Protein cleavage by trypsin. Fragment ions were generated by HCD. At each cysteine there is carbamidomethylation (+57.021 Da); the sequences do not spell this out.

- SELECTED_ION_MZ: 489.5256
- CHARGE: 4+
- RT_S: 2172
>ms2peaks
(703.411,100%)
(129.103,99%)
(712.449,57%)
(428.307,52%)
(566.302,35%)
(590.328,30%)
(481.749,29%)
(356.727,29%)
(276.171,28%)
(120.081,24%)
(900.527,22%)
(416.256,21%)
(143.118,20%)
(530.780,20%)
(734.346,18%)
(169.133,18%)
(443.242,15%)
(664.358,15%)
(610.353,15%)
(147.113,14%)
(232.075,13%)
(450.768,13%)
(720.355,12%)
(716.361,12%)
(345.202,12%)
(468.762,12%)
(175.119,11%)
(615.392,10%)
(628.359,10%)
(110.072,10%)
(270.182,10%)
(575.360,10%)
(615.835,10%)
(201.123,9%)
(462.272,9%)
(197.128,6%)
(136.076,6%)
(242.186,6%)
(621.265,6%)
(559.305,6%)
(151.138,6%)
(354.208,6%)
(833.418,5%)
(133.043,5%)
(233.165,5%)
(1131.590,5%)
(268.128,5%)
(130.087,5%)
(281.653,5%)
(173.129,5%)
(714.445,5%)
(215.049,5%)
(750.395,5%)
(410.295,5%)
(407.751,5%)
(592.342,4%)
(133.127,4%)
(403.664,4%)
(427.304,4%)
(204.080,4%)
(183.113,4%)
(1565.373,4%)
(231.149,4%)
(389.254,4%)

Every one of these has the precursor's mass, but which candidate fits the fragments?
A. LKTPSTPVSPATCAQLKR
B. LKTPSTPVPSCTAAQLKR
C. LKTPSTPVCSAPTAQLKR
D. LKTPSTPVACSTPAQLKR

The answer is D. Totals of matched b and y ions: 9 for A, 9 for B, 9 for C and 14 for D.

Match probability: 0.99
Labelled peaks: 712.449 y6, 566.302 y10++, 356.727 y6++, 900.527 y8, 530.780 y9++, 443.242 y12+++, 664.358 y12++, 610.353 b6-H2O, 450.768 y8++, 175.119 y1, 615.392 y5, 628.359 b6, 615.835 y11++, 242.186 b2, 354.208 b7-H2O++, 133.043 Imm-C(cam), 1131.590 y10